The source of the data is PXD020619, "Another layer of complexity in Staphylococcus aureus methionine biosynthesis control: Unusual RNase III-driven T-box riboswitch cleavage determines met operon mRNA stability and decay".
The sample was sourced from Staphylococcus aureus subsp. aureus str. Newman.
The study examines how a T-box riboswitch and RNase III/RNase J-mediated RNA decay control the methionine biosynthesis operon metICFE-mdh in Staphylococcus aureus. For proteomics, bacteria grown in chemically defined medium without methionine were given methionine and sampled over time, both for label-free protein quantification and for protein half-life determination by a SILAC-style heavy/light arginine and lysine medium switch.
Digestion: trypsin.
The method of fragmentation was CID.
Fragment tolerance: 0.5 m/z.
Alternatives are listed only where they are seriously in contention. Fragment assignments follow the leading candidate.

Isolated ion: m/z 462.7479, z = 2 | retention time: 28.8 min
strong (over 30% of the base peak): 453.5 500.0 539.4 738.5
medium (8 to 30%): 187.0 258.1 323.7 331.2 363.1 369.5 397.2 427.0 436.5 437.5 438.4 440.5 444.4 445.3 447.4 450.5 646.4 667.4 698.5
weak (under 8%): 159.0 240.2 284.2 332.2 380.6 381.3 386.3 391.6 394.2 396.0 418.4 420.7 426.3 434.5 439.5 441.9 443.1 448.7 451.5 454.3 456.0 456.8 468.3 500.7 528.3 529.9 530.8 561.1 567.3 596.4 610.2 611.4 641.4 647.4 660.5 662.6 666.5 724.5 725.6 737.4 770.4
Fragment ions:
ion	m/z
a2	159.0
b2	187.0
b3-H2O	240.2
b3	258.1
y2	284.2
b4	386.3
y3	397.2
precursor-H2O 2+	453.5
y4	468.3
b6	528.3
y5	539.4
b7	641.4
y6	667.4
y7	738.5
b8	770.4
Rank 1: DAAQAAIEK(+8.01) - firm, 99%
Theoretical neutral mass: 923.4804 Da | Precursor error: +1.0 ppm | Intensity explained: 37% | Taxon: Staphylococcus aureus